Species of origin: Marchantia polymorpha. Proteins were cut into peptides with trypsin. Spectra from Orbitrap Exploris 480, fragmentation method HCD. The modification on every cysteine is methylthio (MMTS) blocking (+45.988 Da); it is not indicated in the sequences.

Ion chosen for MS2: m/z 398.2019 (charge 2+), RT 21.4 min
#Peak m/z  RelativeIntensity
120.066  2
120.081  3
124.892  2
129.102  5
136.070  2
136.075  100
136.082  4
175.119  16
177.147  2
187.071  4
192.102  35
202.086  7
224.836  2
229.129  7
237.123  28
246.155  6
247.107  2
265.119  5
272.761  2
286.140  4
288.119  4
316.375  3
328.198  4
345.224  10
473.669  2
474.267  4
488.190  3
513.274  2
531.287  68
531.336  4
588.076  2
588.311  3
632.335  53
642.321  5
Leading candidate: YTGEVAR
Reliability: high
Other candidates: none
Chemical formula: C34H54N10O12 | Precursor mass error: -3.8 ppm | Intensity explained: 78% | Neutral mass: 794.389 Da
Marked peaks:
136.075 → imm Y
531.287 → y5
632.335 → y6
237.123 → a2
175.119 → y1
345.224 → y3
229.129 → y2-NH3
246.155 → y2
265.119 → b2
474.267 → y4
328.198 → y3-NH3
286.140 → internal-GEV
187.071 → internal-GE
288.119 → internal-TGE
513.274 → y5-H2O
247.107 → b2-H2O